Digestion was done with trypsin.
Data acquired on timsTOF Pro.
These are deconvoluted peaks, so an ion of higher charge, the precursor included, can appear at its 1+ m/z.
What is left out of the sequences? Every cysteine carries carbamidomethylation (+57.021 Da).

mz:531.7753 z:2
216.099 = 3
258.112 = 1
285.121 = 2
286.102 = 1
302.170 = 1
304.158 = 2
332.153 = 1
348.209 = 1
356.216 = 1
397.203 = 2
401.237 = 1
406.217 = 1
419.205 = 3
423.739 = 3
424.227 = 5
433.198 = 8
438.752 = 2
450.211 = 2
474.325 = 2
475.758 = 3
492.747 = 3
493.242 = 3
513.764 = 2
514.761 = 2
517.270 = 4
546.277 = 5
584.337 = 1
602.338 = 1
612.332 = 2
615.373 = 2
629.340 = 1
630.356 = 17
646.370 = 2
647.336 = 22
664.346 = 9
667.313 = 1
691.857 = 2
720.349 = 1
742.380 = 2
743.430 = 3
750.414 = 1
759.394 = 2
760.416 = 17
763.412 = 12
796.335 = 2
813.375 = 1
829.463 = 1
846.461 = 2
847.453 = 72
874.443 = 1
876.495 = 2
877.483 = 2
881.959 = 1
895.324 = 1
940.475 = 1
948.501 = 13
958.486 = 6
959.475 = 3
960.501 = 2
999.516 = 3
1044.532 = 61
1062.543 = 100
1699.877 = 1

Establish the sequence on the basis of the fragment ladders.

For the precursor at m/z 531.7753 in charge state 2+, the neutral mass is 1061.536 Da.

y series (read from the C-terminus; start 19.018, water plus a proton):
y2 304.158: +285.140 = maybe E + R, or V + W; order not shown
y3 433.198: +129.040 = E
y 647.336: +214.138 = maybe L/I + T; order not shown
y 760.416: +113.080 = L/I
y 847.453: +87.037 = S
y 948.501: +101.048 = T
From the last y ion up to MH+: 114.04 = N

b ladder, starting at 1.007 for a proton, read from the N-terminus:
b2 216.099: +215.092 = maybe N + T, or Q + S; order not shown
b 630.356: +414.257 = unidentified residues
b 759.394: +129.038 = E
Remainder from the last b ion to MH+ minus water: 285.14 = maybe E + R, or V + W; order not shown

Together the steps give NTSL{214.138}E{285.140}, with each open stretch written as its mass. Read L as L or I.

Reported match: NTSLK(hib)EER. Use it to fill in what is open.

- K(hib): calculated 214.132, observed 214.138
- ER: calculated 285.144, observed 285.140
Its calculated mass is 1061.535 Da, and the precursor gives 1061.536.

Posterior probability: 0.90
Fragment ions: precursor+ = 1062.543, y_6+ = 847.453, y_4+ = 647.336, b_5+ = 630.356, y_5+ = 760.416, y_7+ = 948.501, y_3+ = 433.198, y_6++ = 424.227, b_2+ = 216.099, b_6+ = 759.394, y_2+ = 304.158, b_5-H2O+ = 612.332, b_3-H2O+ = 285.121, b_3-NH3+ = 286.102, internal TSL = 302.170